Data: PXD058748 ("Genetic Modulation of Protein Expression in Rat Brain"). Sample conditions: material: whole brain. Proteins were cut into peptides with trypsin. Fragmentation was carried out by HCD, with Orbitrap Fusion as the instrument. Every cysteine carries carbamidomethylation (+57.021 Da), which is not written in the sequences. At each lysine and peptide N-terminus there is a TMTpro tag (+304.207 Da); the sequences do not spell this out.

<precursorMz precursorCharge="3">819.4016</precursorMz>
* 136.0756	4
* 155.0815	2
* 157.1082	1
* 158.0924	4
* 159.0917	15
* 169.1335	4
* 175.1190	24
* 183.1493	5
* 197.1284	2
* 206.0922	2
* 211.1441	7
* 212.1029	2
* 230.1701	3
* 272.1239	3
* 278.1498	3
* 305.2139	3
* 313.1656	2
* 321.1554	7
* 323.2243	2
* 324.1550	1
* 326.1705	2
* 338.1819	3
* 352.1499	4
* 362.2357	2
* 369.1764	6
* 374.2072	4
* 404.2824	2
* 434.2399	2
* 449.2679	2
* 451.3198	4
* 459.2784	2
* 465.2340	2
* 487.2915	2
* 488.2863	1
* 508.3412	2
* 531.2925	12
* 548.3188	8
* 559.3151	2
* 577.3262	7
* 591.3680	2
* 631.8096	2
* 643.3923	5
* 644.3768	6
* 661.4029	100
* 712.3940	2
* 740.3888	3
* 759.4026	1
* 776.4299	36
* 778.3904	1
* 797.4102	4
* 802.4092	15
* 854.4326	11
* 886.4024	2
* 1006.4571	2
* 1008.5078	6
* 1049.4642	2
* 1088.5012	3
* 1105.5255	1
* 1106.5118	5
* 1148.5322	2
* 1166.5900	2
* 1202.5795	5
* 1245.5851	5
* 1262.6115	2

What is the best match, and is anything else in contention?
GSQYGGPGWPVYGEEEAGRR
Probability: 99%

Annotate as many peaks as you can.
imm. Y at 136.08; y1-18 at 157.11; y1-17 at 158.09; imm. W at 159.09; y1 at 175.12; internal GGP at 212.10; tag ion at 305.21; b1 at 362.24; b2 at 449.27; y4 at 459.28; b3-18 at 559.32; b3 at 577.33; y11^2 at 631.81; a4 at 712.39; b4 at 740.39; b5 at 797.41; b6 at 854.43; y8-17 at 886.40; b8 at 1008.51; y9-17 at 1049.46; y10-17 at 1148.53; y11-17 at 1245.59; y11 at 1262.61

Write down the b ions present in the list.
b1, b2, b3, b4, b5, b6 and b8.